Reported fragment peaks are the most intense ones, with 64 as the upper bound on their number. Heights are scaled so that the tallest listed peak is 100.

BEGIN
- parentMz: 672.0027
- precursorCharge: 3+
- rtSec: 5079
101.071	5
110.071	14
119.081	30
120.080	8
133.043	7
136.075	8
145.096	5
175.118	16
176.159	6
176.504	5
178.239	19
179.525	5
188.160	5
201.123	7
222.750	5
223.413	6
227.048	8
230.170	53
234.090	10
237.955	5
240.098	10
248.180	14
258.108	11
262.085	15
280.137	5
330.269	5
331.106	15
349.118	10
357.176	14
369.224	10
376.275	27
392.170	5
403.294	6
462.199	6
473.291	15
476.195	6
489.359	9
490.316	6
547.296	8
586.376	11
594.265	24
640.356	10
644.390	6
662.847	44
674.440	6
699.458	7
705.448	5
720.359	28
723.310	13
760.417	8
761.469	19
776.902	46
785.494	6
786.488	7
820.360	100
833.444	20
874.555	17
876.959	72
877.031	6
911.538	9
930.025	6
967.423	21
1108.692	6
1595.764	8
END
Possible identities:
- TC(cam)SLLDK(tmt)FPETTGC(cam)R - secure
Modifications: carbamidomethylation on C2, a TMT 6/10/11-plex tag on K7 and carbamidomethylation on C14
Molecular formula: C82[13C]4H141N22[15N]O28S2
Calculated monoisotopic mass: 2012.9862 Da
Precursor error: +0.0 ppm
Matched intensity: 60%
Cleavages seen: 11 of 14
From protein: Aspartate beta-hydroxylase (ASPH, A0ABI7WJA8)
Order not fixed by the main ion series: T1-C2, G13-C14
What each peak is: 175.118 y1 +R | 392.170 y3 +GC(cam) | 594.265 y5 +TT | 723.310 y6 +E | 820.360 y7 +P | 967.423 y8 +F | 662.847 y9++ +K(tmt) | 720.359 y10++ +D | 776.902 y11++ +L | 833.444 y12++ +L | 876.959 y13++ +S | 262.085 b2 +TC(cam) | 349.118 b3 +S | 462.199 b4 +L | 476.195 y4-NH3 | 331.106 b3-H2O | 234.090 a2 | 201.123 int(SL) | 473.291 int(DK(tmt)) | 586.376 int(LDK(tmt)) | 699.458 int(LLDK(tmt)) | 120.080 imm. F | 133.043 imm. C(cam) | 230.170 intact tag

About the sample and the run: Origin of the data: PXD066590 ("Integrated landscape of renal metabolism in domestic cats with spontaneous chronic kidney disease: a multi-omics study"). Sample source (organism): Felis catus. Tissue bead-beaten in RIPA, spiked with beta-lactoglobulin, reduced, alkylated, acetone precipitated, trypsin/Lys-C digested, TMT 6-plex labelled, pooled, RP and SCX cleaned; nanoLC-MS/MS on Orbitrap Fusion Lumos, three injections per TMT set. Peptides were produced with trypsin as the protease. For these measurements the instrument was Orbitrap Fusion Lumos.